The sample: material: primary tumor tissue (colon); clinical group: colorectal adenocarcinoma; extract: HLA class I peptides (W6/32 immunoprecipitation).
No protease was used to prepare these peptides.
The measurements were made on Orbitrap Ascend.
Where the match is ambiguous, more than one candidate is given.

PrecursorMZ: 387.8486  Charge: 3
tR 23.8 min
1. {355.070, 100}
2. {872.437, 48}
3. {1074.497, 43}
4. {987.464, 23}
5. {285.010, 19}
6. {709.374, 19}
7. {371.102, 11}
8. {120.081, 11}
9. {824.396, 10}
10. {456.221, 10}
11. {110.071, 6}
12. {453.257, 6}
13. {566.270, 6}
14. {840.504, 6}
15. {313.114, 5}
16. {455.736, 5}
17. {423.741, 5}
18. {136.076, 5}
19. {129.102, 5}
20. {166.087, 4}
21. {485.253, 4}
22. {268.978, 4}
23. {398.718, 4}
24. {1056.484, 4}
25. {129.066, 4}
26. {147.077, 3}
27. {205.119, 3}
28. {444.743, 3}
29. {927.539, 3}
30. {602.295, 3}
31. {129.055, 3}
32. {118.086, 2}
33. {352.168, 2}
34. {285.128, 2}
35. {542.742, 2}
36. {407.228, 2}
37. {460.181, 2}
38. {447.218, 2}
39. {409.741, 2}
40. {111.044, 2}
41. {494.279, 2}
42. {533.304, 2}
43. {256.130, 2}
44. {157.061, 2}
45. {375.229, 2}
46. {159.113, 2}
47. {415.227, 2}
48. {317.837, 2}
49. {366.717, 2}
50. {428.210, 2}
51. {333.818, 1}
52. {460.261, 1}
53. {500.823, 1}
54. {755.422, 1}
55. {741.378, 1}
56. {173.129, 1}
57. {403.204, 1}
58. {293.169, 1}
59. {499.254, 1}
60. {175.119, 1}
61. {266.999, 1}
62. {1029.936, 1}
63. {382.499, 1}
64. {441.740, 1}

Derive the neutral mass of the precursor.
M = (m/z − 1.00728) × 3 = 1160.524 Da.

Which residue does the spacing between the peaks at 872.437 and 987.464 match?
The gap comes to 115.027. The residue that fits is aspartate (D), residue mass 115.027.

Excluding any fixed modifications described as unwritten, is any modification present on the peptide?
No modifications to list.

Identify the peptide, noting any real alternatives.
1. SSDNRTYRY (very likely, 95%)

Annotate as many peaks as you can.
Imm-Y 136.076 | a2 147.077 | b2-H2O 157.061 | y6-NH3++ 428.210 | y4 602.295 | y5-NH3 741.378 | y6 872.437 | y7 987.464 | y8-H2O 1056.484 | y8 1074.497

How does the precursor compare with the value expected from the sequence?
With a calculated m/z of 387.8476, the error comes to +2.5 ppm.

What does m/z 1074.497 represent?
The peak at m/z 1074.497 is the ion y8, which here means the last 8 residues (SDNRTYRY), charge 1+.

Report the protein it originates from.
Dual specificity tyrosine-phosphorylation-regulated kinase 1B (DYRK1B, Q9Y463), residues 477 to 485.